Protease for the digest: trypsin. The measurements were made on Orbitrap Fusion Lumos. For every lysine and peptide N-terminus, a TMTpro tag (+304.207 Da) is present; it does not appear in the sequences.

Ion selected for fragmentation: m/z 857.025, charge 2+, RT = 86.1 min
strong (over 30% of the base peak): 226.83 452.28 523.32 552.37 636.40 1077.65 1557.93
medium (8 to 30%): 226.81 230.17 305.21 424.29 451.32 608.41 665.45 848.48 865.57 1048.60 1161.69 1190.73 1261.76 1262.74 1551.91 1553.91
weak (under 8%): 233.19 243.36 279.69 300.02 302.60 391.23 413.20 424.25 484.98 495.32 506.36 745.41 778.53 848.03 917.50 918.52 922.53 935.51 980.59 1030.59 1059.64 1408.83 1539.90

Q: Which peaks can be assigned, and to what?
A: 305.21 is cleaved tag, 413.20 is int LPDS, 424.29 is a1, 451.32 is y1, 452.28 is b1, 495.32 is a2, 523.32 is b2, 552.37 is y2, 608.41 is a3, 636.40 is b3, 665.45 is y3, 778.53 is y4, 848.03 is parent-H2O^2, 848.48 is b5, 865.57 is y5, 917.50 is b6-H2O, 935.51 is b6, 980.59 is y6, 1030.59 is b7-H2O, 1048.60 is b7, 1059.64 is y7-H2O, 1077.65 is y7, 1161.69 is b8, 1190.73 is y8, 1261.76 is y9, 1262.74 is b9

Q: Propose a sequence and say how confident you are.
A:
* FALPDSILTK | 99%

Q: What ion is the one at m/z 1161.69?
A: m/z 1161.69 corresponds to b8, i.e. the first 8 residues (FALPDSIL), charge 1+.

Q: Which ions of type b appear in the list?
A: b1, b2, b3, b5, b6, b7, b8 and b9.

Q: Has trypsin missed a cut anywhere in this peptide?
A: It has none.